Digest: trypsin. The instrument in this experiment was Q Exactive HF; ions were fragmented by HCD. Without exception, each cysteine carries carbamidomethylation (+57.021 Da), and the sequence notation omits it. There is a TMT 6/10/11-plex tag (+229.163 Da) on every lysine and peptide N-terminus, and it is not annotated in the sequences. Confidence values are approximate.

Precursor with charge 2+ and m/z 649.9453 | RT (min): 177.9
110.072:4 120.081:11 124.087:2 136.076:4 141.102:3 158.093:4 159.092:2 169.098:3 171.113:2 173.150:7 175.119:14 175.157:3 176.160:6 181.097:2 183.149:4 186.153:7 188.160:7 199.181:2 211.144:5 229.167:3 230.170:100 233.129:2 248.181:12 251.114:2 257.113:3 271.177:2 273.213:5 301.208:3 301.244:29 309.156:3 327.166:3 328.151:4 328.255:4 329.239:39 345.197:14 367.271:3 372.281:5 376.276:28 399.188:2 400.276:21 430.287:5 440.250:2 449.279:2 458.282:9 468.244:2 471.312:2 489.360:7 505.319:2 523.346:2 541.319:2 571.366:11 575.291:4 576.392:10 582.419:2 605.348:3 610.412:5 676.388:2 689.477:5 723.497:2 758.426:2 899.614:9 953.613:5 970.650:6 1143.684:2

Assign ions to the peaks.
376.276 (y1) | 489.360 (y2) | 576.392 (y3) | 689.477 (y4) | 899.614 (y6) | 970.650 (y7) | 329.239 (b1) | 400.276 (b2) | 610.412 (b4) | 723.497 (b5) | 301.244 (a1) | 372.281 (a2) | 582.419 (a4) | 230.170 (intact tag)

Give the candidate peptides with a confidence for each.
{"VAPLLSLK": "99%"}